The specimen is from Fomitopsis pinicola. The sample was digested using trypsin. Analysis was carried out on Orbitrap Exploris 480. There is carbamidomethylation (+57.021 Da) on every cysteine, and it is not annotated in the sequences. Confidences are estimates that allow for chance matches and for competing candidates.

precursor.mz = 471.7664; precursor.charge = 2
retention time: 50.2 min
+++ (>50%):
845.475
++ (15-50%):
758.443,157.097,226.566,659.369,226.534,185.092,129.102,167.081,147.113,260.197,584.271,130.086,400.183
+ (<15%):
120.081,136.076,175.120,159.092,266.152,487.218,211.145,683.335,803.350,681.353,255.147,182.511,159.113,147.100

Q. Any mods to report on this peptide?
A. No reportable modification.

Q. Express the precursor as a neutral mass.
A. Applying (m/z − 1.00728) × 2 yields 941.518 Da.

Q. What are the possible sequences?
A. PSVGNEVLK
Certainty: confident, 99%
Lower-ranked matches: n/a

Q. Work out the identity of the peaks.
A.
129.10  y1-H2O
130.09  y1-NH3
147.11  y1
157.10  a2
167.08  b2-H2O
185.09  b2
260.20  y2
266.15  b3-H2O
400.18  int(VGNE)
584.27  b6
659.37  y6
683.34  b7
758.44  y7
845.48  y8

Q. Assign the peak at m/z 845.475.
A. The m/z 845.475 peak is y8, meaning the last 8 residues (SVGNEVLK), charge 1+.